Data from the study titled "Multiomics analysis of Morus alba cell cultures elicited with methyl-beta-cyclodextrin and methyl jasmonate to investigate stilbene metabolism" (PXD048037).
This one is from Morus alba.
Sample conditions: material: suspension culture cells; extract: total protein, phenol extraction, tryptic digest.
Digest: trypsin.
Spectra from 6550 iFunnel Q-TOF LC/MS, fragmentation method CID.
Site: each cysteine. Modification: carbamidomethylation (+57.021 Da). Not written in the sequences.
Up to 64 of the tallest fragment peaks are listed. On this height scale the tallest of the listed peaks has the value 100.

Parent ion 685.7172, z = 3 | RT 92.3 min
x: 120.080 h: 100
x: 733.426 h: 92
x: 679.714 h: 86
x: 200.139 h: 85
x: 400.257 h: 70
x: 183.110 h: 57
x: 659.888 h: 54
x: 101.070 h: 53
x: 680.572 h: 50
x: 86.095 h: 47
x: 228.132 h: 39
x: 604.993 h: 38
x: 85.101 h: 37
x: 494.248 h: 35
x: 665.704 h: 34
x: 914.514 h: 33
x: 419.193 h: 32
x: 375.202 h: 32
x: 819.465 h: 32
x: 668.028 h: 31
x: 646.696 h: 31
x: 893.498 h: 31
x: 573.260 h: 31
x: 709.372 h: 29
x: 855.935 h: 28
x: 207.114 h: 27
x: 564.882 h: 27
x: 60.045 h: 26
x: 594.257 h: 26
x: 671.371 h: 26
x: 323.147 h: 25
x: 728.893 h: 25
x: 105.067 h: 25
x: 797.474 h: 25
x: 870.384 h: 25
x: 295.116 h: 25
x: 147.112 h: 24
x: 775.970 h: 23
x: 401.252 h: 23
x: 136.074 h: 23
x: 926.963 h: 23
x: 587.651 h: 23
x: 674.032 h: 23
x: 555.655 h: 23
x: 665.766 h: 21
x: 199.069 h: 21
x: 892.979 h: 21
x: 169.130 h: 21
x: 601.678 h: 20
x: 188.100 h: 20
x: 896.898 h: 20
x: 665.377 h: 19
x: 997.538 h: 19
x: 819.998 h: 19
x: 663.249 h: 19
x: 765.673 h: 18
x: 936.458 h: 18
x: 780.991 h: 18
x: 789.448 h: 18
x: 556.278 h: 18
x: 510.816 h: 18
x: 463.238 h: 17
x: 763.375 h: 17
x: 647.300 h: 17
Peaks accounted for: 60.045 = Imm-S; 86.095 = Imm-L/I; 101.070 = a1; 120.080 = Imm-F; 147.112 = y1; 200.139 = a2; 228.132 = b2; 375.202 = b3; 400.257 = y4; 573.260 = b5-NH3; 659.888 = y12++; 679.714 = precursor-H2O+++; 733.426 = y13++; 797.474 = y14++; 914.514 = y16++
Peptide call: QVFSQFGELVHVK(+43.01)IPVGK (prob. 20%); QVFSQFGELVHVKIPVGK(+43.01) (prob. 5%)
Neutral mass: 2054.130 Da